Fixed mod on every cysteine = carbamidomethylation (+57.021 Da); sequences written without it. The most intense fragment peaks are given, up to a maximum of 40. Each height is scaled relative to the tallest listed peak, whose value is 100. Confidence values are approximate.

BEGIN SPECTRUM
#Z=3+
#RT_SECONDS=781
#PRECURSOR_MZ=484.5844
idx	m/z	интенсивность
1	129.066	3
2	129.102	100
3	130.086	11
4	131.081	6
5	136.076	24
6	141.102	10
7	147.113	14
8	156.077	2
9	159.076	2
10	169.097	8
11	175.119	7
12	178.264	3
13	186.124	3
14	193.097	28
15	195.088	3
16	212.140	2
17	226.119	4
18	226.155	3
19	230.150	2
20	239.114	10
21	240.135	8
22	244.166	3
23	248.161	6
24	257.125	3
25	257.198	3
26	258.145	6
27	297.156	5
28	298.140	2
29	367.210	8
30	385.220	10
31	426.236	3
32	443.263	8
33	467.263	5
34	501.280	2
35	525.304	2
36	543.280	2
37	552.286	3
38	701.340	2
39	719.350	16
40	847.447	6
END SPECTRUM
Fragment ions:
mz,ion
147.113,y1 +K
248.161,y2 +T
385.220,y3 +H
552.286,y9++
129.102,y1-H2O
130.086,y1-NH3
230.150,y2-H2O
367.210,y3-H2O
543.280,y9-H2O++
193.097,a2
240.135,internal GVT-H2O
258.145,internal GVT
136.076,imm Y
Possible peptides:
1. GYKGVTSRW[Dioxidation]HTK (confidence 0.35)

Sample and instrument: Organism: Homo sapiens. Sample conditions: strain: HEK293T expressing RUNX1-Clu-Myc; genotype: overexpression of RUNX1-Clu-Myc; treatment: MG132 then Lanatoside C; dose: MG132 5 µM; time: MG132 1 h, then Lanatoside C 6 h. Protein digestion was performed with trypsin. Fragmentation: HCD; instrument: Orbitrap Fusion Lumos.